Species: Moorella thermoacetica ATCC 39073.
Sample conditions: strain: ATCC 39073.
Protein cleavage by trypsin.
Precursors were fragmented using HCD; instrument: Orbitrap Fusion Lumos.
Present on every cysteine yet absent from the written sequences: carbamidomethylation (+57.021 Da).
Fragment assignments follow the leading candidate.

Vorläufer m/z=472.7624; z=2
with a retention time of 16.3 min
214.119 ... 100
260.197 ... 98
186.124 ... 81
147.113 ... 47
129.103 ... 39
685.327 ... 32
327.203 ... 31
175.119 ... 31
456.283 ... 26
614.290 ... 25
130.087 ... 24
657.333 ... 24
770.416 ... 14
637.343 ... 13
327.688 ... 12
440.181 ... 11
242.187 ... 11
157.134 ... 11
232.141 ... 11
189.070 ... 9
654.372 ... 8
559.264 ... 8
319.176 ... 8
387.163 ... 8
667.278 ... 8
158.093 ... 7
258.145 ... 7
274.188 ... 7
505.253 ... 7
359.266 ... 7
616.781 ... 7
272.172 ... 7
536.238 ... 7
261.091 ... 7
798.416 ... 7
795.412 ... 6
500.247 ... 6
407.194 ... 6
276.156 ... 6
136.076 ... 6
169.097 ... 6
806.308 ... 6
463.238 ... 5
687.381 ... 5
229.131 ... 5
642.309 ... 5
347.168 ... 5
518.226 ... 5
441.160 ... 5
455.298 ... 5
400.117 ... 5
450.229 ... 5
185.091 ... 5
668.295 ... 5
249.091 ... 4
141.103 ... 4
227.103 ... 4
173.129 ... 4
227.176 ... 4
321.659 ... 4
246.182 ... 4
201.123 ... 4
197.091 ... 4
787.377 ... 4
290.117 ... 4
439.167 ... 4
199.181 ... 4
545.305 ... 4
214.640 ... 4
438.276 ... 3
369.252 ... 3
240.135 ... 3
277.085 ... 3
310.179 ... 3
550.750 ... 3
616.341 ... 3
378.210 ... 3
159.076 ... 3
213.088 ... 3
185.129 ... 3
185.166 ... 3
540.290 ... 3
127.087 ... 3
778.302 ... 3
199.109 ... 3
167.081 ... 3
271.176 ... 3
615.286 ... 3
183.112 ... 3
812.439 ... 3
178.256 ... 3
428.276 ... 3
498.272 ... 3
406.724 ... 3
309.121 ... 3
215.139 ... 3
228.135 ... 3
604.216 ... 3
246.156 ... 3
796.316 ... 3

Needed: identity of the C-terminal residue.
Lysine, i.e. K.

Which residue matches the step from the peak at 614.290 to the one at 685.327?
Observed difference: 71.037. Matching residue: alanine (A). Residue mass: 71.037.

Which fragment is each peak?
y1-H2O: 129.103
y1-NH3: 130.087
y1: 147.113
y2-H2O: 242.187
y2: 260.197
b3: 387.163
b4: 500.247
b5: 614.290
a6: 657.333
b6-NH3: 668.295
b6: 685.327
a7: 770.416
b7: 798.416

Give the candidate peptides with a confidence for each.
1. RDDLNAIK 99%

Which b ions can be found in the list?
b3, b4, b5, b6 and b7.